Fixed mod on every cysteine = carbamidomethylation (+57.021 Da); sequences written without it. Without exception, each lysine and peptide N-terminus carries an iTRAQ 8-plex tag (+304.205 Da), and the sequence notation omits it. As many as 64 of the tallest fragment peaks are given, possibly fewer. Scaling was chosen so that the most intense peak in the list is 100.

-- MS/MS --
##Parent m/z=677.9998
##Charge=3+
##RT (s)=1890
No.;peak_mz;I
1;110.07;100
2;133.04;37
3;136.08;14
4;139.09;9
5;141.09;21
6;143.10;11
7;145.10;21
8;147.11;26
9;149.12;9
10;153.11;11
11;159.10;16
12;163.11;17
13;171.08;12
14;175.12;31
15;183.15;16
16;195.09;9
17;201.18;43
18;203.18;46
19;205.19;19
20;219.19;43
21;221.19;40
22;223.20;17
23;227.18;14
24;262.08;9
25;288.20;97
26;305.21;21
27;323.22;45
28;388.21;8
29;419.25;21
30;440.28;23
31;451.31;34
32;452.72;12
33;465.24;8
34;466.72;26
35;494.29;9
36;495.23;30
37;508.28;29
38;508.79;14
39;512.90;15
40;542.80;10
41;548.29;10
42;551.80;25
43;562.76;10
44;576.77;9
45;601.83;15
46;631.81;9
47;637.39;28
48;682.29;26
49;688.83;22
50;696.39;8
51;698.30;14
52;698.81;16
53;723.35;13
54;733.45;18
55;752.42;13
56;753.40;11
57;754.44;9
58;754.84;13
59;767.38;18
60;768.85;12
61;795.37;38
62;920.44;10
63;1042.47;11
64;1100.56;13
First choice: CCGIHGYQDWK
Reliability: almost certain
Monoisotopic mass: 2030.9916 Da; Precursor error: -6.9 ppm; Matched intensity: 31%; Cleavages seen: 9 of 10; Neutral mass: 2030.978 Da; Peptide ends: one end was not made by the enzyme
Labelled peaks:
ion	m/z
y1	451.31
y2	637.39
y3	752.42
y6	1100.56
b1	465.24
b3	682.29
b4	795.37
b5^2	466.72
b6^2	495.23
b7^2	576.77
b9^2	698.30
a4	767.38
immonium H	110.07
immonium C(cam)	133.04
immonium Y	136.08
intact tag	305.21

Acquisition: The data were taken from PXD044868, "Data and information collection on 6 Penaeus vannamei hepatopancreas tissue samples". Sample source (organism): Penaeus vannamei. Recorded for this sample: material: hepatopancreas; treatment: white spot syndrome virus infection; time: 12 h post infection. The protein sample was treated with trypsin for digestion. The mass spectrometer used for acquisition was Q Exactive HF.